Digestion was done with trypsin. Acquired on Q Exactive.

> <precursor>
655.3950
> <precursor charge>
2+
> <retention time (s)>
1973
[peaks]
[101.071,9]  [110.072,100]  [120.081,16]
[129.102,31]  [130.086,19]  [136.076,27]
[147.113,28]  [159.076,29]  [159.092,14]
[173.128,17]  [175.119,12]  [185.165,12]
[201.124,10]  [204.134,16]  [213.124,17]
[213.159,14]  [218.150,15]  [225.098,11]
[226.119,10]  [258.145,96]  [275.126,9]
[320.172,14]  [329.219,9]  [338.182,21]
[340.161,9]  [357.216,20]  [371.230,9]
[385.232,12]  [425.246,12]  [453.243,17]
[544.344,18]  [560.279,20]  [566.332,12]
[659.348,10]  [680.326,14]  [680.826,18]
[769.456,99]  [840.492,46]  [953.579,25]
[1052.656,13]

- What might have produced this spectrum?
  TGVVLAPQGGILGK
Estimated confidence: 99%

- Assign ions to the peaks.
  147.113 → y1
204.134 → y2
544.344 → y6
769.456 → y8
385.232 → y8(2+)
840.492 → y9
953.579 → y10
1052.656 → y11
159.076 → b2
258.145 → b3
357.216 → b4
129.102 → y1-18
130.086 → y1-17
329.219 → a4
185.165 → int. VL-28
213.159 → int. VL
226.119 → int. PQ
340.161 → int. PQGG
453.243 → int. PQGGI
566.332 → int. PQGGIL
101.071 → immonium Q

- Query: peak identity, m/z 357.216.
  The annotation at m/z 357.216 is b4, which stands for the first 4 residues (TGVV), charge 1+.

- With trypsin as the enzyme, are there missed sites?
  No missed cleavages.

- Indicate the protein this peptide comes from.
  TIGR01777 family protein (A6E75_04830, A0A2T9QCB9), residues 163 to 176 (shared; other genes: 1).

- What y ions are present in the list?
  y1, y2, y6, y8, y9, y10 and y11.